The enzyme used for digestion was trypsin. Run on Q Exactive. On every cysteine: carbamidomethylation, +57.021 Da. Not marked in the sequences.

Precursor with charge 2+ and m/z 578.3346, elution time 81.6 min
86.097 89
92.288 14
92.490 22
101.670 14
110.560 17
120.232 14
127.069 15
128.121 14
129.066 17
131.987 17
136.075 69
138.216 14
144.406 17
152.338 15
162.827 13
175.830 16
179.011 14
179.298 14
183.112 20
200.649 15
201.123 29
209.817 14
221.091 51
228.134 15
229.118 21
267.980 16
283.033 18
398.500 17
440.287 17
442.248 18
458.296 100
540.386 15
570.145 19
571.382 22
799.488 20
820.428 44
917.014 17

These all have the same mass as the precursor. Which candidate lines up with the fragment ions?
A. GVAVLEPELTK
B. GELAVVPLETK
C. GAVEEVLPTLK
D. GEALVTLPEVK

C: GAVEEVLPTLK.

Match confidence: 99%
Peak labels: y4 at 458.296 | y5 at 571.382 | y7 at 799.488 | b2 at 129.066 | b3 at 228.134 | y4-H2O at 440.287 | Imm-L/I at 86.097